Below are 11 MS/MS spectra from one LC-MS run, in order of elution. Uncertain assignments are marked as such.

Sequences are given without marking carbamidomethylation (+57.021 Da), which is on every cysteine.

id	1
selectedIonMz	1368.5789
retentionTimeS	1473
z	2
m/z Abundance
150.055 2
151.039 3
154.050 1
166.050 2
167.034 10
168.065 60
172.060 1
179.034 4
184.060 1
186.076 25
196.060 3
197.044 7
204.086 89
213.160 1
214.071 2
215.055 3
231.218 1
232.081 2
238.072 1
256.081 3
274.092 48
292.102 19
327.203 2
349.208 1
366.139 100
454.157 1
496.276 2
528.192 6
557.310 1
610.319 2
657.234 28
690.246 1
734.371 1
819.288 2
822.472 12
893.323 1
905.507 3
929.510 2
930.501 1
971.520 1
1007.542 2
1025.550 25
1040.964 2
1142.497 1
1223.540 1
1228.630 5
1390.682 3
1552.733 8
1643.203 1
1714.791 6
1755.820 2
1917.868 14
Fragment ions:
y3 349.21
y4 496.28
y5 610.32
b2 213.16
b3 327.20
b5-H2O 557.31
ox HexNAc-2H2O 168.07
ox HexNAc-H2O 186.08
ox HexNAc 204.09
ox NeuAc-H2O 274.09
ox NeuAc 292.10
ox HexHexNAc 366.14
ox Hex2HexNAc 528.19
ox HexHexNAcNeuAc 657.23
Y0 822.47
Y1 1025.55
Y2 1228.63
Y3 1390.68
Y4 1552.73
Y5 1714.79
Proposed peptide: VLN[Glycan:HexNAc4Hex5NeuAc1]FTTK
P(correct): 0.90
Alternative assignments: none
PTMs: an N-glycan of composition HexNAc4Hex5NeuAc1 on N3 | Mass error: +0.6 ppm

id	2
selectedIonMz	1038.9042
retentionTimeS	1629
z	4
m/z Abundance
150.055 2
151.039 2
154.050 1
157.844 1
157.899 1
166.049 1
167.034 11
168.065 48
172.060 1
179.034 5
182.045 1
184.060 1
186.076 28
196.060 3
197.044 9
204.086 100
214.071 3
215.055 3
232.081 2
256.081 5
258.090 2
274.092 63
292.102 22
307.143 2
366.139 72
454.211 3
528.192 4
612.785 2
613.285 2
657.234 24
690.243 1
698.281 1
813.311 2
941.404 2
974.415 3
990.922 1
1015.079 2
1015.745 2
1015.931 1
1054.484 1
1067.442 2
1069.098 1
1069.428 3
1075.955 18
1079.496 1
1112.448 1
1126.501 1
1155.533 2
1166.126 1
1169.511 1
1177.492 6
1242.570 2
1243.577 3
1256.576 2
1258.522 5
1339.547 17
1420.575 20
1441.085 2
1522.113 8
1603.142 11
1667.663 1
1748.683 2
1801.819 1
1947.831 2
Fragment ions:
y2 307.14
y3 454.21
y5 698.28
y6 813.31
y7 941.40
y8 1054.48
y9 1155.53
y10 1256.58
ox HexNAc-2H2O 168.07
ox HexNAc-H2O 186.08
ox HexNAc 204.09
ox NeuAc-H2O 274.09
ox NeuAc 292.10
ox HexHexNAc 366.14
ox Hex2HexNAc 528.19
ox HexHexNAcNeuAc 657.23
Y0++ 974.42
Y1++ 1075.96
Y2++ 1177.49
Y3++ 1258.52
Y4++ 1339.55
Y5++ 1420.58
Y0 1947.83
Proposed peptide: CGN[Glycan:HexNAc4Hex5NeuAc2]CSLTTLKDEDFCK
P(correct): 0.90
Alternative assignments: none
PTMs: an N-glycan of composition HexNAc4Hex5NeuAc2 on N3 | Mass error: -0.5 ppm

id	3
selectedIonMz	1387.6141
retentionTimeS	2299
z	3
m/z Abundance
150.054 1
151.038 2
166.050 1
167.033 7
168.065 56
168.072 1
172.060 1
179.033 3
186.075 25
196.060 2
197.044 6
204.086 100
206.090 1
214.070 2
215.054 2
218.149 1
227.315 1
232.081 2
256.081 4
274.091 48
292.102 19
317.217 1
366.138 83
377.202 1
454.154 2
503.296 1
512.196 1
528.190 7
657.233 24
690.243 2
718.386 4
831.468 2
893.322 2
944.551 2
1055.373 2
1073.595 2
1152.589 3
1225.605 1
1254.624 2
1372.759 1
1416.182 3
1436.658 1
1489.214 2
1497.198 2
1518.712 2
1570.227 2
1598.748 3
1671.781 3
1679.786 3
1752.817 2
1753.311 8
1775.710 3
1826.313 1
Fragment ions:
y2 218.15
y3 317.22
y4 503.30
y6 718.39
y7 831.47
y8 944.55
y9 1073.60
ox HexNAc-2H2O 168.07
ox HexNAc-H2O 186.08
ox HexNAc 204.09
ox NeuAc-H2O 274.09
ox NeuAc 292.10
ox HexHexNAc 366.14
ox HexHexNAcFuc 512.20
ox Hex2HexNAc 528.19
ox HexHexNAcNeuAc 657.23
Y1++ 1152.59
Y1+Fuc++ 1225.61
Y4++ 1416.18
Y5++ 1497.20
Proposed peptide: VLSN[Glycan:HexNAc4Hex5Fuc1NeuAc1]NSDANLELINTWVAK
P(correct): 0.90
Alternative assignments: none
PTMs: an N-glycan of composition HexNAc4Hex5Fuc1NeuAc1 on N4 | Mass error: +0.1 ppm

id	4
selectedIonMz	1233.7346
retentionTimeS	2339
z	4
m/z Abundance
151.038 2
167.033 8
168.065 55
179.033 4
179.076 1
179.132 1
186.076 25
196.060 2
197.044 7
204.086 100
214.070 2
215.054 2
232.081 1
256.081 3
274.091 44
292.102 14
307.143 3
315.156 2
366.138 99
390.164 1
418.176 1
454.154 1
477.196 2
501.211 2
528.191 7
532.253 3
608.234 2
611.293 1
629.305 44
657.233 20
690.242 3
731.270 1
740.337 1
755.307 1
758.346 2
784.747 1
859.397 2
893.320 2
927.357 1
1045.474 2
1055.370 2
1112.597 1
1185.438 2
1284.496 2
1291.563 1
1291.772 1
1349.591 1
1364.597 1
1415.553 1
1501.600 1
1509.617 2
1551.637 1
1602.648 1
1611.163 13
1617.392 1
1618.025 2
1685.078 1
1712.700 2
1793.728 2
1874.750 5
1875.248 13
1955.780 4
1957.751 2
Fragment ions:
y2 307.14
y4 532.25
y5 629.31
y5++ 315.16
y6 758.35
y7 859.40
y8 1045.47
b4 477.20
b5 608.23
b6 755.31
b8 927.36
b10 1185.44
b11 1284.50
b12 1415.55
y3-NH3 418.18
y6-H2O 740.34
b17-H2O 1955.78
ox HexNAc-2H2O 168.07
ox HexNAc-H2O 186.08
ox HexNAc 204.09
ox NeuAc-H2O 274.09
ox NeuAc 292.10
ox HexHexNAc 366.14
ox Hex2HexNAc 528.19
ox HexHexNAcNeuAc 657.23
Y0++ 1509.62
Y1++ 1611.16
Y2++ 1712.70
Y3++ 1793.73
Y4++ 1874.75
int(PYE) 390.16
Y4++ iso1 1875.25
Proposed peptide: SPYEMFGDEEVMCLNGN[Glycan:HexNAc4Hex5NeuAc1]WTEPPQCK
P(correct): 0.90
Alternative assignments: none
PTMs: an N-glycan of composition HexNAc4Hex5NeuAc1 on N17 | Mass error: -0.4 ppm

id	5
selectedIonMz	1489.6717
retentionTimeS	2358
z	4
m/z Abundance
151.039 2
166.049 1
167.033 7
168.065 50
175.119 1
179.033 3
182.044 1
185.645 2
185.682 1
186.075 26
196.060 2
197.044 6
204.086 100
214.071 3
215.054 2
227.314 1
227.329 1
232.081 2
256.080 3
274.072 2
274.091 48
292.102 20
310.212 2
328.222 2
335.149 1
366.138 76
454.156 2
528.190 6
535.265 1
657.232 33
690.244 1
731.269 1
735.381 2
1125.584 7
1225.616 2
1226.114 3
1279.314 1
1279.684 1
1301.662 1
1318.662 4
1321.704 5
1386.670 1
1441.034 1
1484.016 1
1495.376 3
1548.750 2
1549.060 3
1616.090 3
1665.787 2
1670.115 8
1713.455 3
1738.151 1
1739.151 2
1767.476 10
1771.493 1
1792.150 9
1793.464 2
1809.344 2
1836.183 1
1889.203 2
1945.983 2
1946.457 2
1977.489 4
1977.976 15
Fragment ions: -
Proposed peptide: not identified

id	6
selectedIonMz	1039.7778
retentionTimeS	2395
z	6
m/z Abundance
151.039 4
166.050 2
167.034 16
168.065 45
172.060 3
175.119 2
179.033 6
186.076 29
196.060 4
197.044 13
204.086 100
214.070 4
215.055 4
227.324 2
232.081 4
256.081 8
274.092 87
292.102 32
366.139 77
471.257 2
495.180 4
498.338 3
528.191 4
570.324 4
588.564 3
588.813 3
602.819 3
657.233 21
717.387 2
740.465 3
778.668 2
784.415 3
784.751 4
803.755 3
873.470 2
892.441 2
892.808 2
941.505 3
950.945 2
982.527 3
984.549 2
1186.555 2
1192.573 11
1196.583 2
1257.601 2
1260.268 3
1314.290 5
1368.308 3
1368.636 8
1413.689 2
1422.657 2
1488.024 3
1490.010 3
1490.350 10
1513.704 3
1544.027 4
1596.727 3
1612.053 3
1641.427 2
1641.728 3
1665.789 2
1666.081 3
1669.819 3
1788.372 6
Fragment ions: -
Proposed peptide: no reliable match

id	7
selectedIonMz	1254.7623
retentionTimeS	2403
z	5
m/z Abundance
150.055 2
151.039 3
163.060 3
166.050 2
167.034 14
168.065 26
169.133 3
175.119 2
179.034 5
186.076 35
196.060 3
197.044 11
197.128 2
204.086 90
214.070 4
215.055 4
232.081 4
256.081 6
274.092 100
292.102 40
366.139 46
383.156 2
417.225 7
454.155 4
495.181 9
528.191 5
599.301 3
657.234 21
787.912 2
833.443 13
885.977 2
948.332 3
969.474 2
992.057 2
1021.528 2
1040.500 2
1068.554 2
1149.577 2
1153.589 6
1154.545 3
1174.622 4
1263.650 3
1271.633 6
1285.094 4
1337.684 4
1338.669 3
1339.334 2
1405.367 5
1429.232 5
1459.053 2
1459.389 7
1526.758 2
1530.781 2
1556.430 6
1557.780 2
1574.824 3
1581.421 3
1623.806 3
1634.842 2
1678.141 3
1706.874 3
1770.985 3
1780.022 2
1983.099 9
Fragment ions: -
Proposed peptide: no confident match

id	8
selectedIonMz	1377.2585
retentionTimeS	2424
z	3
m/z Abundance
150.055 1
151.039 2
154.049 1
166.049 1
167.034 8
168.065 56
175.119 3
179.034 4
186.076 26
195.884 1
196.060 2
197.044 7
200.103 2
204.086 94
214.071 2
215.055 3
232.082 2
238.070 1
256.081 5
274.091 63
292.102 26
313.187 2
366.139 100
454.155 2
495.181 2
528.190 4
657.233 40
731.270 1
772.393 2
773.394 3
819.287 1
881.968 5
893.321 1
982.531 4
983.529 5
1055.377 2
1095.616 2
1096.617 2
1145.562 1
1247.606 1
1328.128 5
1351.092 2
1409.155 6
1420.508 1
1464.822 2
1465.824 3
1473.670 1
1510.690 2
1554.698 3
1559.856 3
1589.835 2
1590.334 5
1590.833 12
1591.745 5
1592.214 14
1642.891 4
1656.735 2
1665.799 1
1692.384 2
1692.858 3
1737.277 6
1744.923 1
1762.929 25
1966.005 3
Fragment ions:
y1 175.12
b2 200.10
b3 313.19
ox HexNAc-2H2O 168.07
ox HexNAc-H2O 186.08
ox HexNAc 204.09
ox NeuAc-H2O 274.09
ox NeuAc 292.10
ox HexHexNAc 366.14
ox Hex2HexNAc 528.19
ox HexHexNAcNeuAc 657.23
Y1++ 881.97
Y2++ 983.53
Y4++ 1145.56
Y0 1559.86
Y1 1762.93
Y2 1966.01
Proposed peptide: AQLLQGLGFN[Glycan:HexNAc5Hex6NeuAc2]LTER
P(correct): 0.90
Alternative assignments: none
PTMs: an N-glycan of composition HexNAc5Hex6NeuAc2 on N10 | Mass error: +0.6 ppm

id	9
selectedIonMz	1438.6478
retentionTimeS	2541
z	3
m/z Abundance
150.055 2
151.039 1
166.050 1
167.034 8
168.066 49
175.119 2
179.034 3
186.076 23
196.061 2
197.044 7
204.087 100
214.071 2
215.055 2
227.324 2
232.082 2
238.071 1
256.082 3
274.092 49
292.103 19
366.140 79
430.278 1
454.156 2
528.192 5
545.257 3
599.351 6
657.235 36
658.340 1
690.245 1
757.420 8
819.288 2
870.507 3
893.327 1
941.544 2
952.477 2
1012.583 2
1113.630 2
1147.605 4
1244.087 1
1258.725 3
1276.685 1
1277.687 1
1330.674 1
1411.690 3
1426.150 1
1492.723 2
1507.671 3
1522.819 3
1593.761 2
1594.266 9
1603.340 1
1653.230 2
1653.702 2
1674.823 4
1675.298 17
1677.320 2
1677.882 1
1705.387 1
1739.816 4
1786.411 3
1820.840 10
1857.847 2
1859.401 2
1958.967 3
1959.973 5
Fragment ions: -
Proposed peptide: unknown

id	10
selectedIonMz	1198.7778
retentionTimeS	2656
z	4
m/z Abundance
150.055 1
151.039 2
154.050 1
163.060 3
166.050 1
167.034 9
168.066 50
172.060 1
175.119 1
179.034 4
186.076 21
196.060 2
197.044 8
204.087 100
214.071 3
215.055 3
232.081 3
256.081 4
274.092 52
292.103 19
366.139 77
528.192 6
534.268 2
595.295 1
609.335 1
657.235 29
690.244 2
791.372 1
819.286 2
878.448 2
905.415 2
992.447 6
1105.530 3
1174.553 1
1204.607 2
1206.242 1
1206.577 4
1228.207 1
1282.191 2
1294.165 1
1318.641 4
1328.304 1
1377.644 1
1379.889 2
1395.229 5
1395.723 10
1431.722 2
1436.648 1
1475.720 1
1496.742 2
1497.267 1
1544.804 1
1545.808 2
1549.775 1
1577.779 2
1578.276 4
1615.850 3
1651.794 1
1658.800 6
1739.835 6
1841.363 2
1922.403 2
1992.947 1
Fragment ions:
y4 534.27
y6 791.37
y7 905.42
y8 992.45
y9 1105.53
y10 1204.61
y11 1318.64
y12 1431.72
y13 1544.80
y14 1615.85
ox HexNAc-2H2O 168.07
ox HexNAc-H2O 186.08
ox HexNAc 204.09
ox NeuAc-H2O 274.09
ox NeuAc 292.10
ox HexHexNAc 366.14
ox Hex2HexNAc 528.19
ox HexHexNAcNeuAc 657.24
Y2++ 1496.74
Y3++ 1577.78
Y4++ 1658.80
Y5++ 1739.84
y13 iso1 1545.81
Y3++ iso1 1578.28
Proposed peptide: GTGN[Glycan:HexNAc4Hex5NeuAc2]DTVLNVALLNVISNQECNIK with an M+1 precursor
P(correct): 0.90
Alternative assignments: none
PTMs: an N-glycan of composition HexNAc4Hex5NeuAc2 on N4

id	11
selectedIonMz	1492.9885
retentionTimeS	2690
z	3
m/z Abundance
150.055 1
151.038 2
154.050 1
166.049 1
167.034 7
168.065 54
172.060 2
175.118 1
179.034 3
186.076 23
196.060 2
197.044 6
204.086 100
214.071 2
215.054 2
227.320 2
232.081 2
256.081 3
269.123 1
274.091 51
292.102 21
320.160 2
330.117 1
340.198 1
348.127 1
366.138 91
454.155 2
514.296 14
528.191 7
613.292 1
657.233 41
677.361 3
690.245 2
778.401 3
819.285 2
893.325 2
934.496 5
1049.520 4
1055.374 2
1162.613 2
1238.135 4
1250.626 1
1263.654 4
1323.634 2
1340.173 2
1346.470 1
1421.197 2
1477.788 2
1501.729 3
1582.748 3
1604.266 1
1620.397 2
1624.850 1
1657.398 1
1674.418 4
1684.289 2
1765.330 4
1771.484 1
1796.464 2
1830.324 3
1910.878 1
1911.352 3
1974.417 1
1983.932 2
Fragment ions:
y5 514.30
y6 677.36
y7 778.40
y9 934.50
y10 1049.52
y11 1162.61
y12 1263.65
y14 1477.79
y15 1624.85
b3 320.16
ox HexNAc-2H2O 168.07
ox HexNAc-H2O 186.08
ox HexNAc 204.09
ox NeuAc-H2O 274.09
ox NeuAc 292.10
ox HexHexNAc 366.14
ox Hex2HexNAc 528.19
ox HexHexNAcNeuAc 657.23
Y1++ 1238.14
Y4++ 1501.73
Y5++ 1582.75
int(PGN) 269.12
Proposed peptide: TAFITN[Glycan:HexNAc4Hex5NeuAc2]FTLTIDGVTYPGNVK
P(correct): 0.90
Alternative assignments: none
PTMs: an N-glycan of composition HexNAc4Hex5NeuAc2 on N6 | Mass error: -1.7 ppm

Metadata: Recorded for this sample: material: plasma. Digestion enzyme: trypsin. Tandem mass spectra were obtained by HCD.